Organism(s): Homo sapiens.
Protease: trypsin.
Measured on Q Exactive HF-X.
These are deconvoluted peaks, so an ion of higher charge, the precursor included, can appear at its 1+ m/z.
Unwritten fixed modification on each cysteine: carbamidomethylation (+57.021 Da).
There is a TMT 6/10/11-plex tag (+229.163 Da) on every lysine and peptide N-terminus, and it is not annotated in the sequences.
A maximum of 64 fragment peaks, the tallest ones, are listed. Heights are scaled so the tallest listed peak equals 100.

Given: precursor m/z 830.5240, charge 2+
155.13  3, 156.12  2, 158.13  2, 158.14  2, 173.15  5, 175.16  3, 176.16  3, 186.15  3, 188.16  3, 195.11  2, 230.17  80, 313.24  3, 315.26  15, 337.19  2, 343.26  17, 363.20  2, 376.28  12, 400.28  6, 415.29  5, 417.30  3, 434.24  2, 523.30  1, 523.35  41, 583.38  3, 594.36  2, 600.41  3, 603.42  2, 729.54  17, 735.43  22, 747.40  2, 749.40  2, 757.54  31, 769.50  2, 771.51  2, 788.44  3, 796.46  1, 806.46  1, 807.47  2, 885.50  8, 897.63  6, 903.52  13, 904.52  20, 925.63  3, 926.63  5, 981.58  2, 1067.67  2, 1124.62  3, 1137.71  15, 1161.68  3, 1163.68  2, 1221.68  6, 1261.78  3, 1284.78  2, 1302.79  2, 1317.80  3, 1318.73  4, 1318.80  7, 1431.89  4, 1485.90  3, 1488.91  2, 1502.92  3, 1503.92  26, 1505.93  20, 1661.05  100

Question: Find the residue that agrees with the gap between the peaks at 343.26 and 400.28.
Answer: A residue mass of 57.02, that of glycine (G), matches the observed gap of 57.02.

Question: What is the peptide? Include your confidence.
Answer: IGKPAPDFK
Reliability: 99%
Other possibilities: nothing close

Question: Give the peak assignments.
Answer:
230.17 → tag ion
315.26 → a1
343.26 → b1
376.28 → y1
400.28 → b2
523.35 → y2
583.38 → internal GKPA
729.54 → a3
735.43 → y4
757.54 → b3
806.46 → y5
885.50 → y6-H2O
897.63 → a5
903.52 → y6
925.63 → b5
1137.71 → b7
1284.78 → b8
1317.80 → y8

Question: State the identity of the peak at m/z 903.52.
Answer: At m/z 903.52 the ion is y6, which denotes the last 6 residues (PAPDFK), charge 1+.